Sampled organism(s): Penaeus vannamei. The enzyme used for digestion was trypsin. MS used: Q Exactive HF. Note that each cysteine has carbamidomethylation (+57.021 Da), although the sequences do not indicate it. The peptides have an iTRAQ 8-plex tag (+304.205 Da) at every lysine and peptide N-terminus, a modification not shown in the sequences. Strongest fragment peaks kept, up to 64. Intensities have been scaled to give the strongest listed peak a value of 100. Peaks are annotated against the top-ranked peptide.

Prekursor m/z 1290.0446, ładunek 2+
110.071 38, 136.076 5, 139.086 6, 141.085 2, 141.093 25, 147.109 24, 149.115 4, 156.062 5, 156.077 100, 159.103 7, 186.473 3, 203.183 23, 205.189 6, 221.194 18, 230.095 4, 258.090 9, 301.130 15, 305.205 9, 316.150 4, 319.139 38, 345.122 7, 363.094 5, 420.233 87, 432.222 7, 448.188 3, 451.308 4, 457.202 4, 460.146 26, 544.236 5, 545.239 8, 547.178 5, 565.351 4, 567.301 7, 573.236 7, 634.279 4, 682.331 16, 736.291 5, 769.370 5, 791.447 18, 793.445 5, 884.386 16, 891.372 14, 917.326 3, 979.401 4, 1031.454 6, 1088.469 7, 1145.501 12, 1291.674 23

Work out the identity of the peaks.
156.077 -> y1 | 319.139 -> y2 | 432.222 -> y3 | 634.279 -> y5 | 891.372 -> y7 | 420.233 -> b1 | 567.301 -> b2 | 682.331 -> b3 | 769.370 -> b4 | 884.386 -> b5 | 1031.454 -> b6 | 1088.469 -> b7 | 1145.501 -> b8 | 301.130 -> y2-H2O | 230.095 -> int PC-CO | 258.090 -> int PC | 316.150 -> int SDI | 345.122 -> int SPC | 363.094 -> int CSD | 457.202 -> int PGTSN | 460.146 -> int PCSD | 544.236 -> int PGTSNS | 736.291 -> int PCSDIY | 110.071 -> imm. H | 136.076 -> imm. Y

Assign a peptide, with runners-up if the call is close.
N[+0.9840]FDSDFGGPGTSNSPCSDIYH, 0.99

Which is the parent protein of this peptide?
Carboxypeptidase A2-like (C7M84_015306, A0A423U9K3), residues 282 to 302.

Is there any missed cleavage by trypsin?
Missed cleavages: none.

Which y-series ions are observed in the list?
y1, y2, y3, y5 and y7.